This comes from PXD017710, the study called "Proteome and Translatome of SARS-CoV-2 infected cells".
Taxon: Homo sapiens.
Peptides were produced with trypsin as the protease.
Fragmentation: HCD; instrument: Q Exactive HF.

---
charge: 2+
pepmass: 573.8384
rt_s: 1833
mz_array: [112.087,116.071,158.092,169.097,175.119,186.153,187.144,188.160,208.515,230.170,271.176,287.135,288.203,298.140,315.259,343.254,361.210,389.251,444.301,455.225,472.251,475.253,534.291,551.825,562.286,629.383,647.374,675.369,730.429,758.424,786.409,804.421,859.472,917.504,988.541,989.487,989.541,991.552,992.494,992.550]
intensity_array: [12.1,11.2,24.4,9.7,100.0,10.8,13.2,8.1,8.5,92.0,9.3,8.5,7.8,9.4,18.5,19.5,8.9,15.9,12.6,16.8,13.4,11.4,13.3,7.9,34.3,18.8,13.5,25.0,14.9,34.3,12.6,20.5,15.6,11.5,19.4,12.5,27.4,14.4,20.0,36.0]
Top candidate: (+229.16)-LTQGETLR [firm, 99%]
Chemical formula: C46[13C]4H88N13[15N]O16; Monoisotopic mass: 1145.6607 Da; Organism: Homo sapiens; Precursor neutral mass: 1145.662 Da; Order taken from the database: Q3-G4
Annotated peaks:
y1: 175.12
y2: 288.20
y3: 389.25
y7: 804.42
b1: 343.25
b2: 444.30
b4: 629.38
b5: 758.42
b6: 859.47
y1-NH3: 158.09
y2-NH3: 271.18
y7-H2O: 786.41
a1: 315.26
a5: 730.43
int. TQG: 287.14
imm R-NH3: 112.09
intact tag: 230.17